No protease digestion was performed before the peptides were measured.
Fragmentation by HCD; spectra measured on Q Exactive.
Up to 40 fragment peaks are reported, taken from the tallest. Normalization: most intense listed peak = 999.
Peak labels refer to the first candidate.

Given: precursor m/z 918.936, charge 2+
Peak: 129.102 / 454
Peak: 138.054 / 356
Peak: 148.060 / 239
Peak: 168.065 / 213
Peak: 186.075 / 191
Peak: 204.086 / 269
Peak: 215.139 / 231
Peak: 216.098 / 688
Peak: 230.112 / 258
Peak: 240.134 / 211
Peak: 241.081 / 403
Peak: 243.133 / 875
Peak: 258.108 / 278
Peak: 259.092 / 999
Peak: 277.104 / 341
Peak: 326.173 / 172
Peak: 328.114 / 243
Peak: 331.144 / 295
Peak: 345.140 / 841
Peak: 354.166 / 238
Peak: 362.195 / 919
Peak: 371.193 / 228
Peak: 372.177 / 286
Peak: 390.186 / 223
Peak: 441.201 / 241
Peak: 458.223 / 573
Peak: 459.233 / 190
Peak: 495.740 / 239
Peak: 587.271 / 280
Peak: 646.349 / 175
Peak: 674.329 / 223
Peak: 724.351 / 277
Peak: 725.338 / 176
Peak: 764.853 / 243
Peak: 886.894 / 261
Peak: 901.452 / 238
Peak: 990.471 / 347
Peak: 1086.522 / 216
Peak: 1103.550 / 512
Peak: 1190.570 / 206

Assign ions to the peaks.
m/z 148.060: y1 +E
m/z 277.104: y2 +E
m/z 390.186: y3 +L
m/z 331.144: b3 +MAQ
m/z 459.233: b4 +K
m/z 674.329: b6 +SQ
m/z 990.471: b9 +STQ
m/z 495.740: b9++
m/z 1103.550: b10 +I
m/z 1190.570: b11 +S
m/z 724.351: b13++ +QE
m/z 259.092: y2-H2O
m/z 372.177: y3-H2O
m/z 1086.522: b10-NH3
m/z 587.271: b11-NH3++
m/z 345.140: int(SQE)
m/z 371.193: int(QEL)
m/z 458.223: int(ISQE)

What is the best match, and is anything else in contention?
1. MAQKSQSTQISQELEE (confidence 0.99)

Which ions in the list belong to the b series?
b3, b4, b6, b9, b10, b11 and b13.

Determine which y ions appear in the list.
y1, y2 and y3.